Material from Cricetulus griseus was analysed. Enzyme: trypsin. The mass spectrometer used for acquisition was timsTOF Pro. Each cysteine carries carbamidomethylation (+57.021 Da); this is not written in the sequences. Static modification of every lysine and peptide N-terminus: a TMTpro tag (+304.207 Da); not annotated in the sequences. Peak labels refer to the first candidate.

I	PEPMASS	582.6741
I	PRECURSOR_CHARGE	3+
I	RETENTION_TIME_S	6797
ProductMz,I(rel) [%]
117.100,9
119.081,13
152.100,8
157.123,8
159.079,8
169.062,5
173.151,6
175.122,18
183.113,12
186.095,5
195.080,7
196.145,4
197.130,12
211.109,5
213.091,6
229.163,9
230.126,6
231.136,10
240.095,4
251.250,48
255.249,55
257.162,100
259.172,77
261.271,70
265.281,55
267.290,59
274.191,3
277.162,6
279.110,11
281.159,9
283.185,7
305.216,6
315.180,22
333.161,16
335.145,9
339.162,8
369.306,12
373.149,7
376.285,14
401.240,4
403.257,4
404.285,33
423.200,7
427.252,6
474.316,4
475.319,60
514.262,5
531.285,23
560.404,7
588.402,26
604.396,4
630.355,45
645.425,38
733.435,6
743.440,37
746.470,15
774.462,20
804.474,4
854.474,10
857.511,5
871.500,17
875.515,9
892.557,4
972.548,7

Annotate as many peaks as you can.
  257.162 y2-NH3
  475.319 b2
  630.355 y5
  645.425 b4
  743.440 y6
  404.285 b1
  588.402 b3
  531.285 y4
  774.462 b5
  175.122 y1
  871.500 y7
  746.470 a5
  376.285 a1
  854.474 y7-NH3
  875.515 b6
  560.404 a3
  972.548 y8
  427.252 y7-H2O^2+
  305.216 whole tag
  514.262 y4-NH3
  857.511 b6-H2O
  274.191 y2

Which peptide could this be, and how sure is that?
VALGETQLVQEVR
Est. probability: 99%
Alternatives: none

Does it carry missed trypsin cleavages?
Missed cleavages: none.

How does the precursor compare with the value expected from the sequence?
Theoretical m/z = 582.6742, thus error = -0.2 ppm.